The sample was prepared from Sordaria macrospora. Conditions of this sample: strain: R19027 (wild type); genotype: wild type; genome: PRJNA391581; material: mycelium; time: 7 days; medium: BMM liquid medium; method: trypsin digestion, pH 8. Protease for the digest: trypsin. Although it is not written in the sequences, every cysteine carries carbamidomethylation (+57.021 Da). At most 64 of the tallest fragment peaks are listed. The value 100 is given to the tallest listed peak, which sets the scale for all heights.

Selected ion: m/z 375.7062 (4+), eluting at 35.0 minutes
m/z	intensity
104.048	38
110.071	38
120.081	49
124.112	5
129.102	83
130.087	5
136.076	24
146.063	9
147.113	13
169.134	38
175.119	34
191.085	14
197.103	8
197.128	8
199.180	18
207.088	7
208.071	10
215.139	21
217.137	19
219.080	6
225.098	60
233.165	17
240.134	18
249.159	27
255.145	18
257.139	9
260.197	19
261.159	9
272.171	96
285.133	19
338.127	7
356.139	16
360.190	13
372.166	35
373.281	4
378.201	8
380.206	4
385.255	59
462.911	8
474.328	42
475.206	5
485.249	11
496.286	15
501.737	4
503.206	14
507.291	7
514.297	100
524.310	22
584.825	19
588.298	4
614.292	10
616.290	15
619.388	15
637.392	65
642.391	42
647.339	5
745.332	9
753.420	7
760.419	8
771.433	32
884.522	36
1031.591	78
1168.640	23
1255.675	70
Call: IMSHFLEKEIPR
Probability: 99%
Alternative assignments: nothing close
Modified residues: none | Formula: C68H110N18O18S | Calculated monoisotopic mass: 1498.7966 Da | Explained intensity: 65% | Cleavages seen: 11 of 11 | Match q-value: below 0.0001 | Protein: 5-oxoprolinase (SMACR_03136, A0A8S8ZXX1) | Protein positions: 55-66 | Organism: Sordaria macrospora | Stretches of unproven order: none
Annotated peaks:
- 175.119: y1
- 272.171: y2
- 385.255: y3
- 514.297: y4
- 642.391: y5
- 771.433: y6
- 884.522: y7
- 1031.591: y8
- 1168.640: y9
- 584.825: y9++
- 1255.675: y10
- 462.911: y11+++
- 616.290: b5
- 255.145: y2-NH3
- 496.286: y4-H2O
- 753.420: y6-H2O
- 507.291: y8-H2O++
- 485.249: b8-NH3++
- 217.137: a2
- 588.298: a5
- 191.085: internal MS-CO
- 197.103: internal SH-CO
- 207.088: internal SH-H2O
- 219.080: internal MS
- 225.098: internal SH
- 233.165: internal FL-CO
- 257.139: internal HF-CO
- 261.159: internal FL
- 285.133: internal HF
- 338.127: internal MSH-H2O
- 356.139: internal MSH
- 372.166: internal SHF
- 503.206: internal MSHF
- 110.071: imm(H)
- 120.081: imm(F)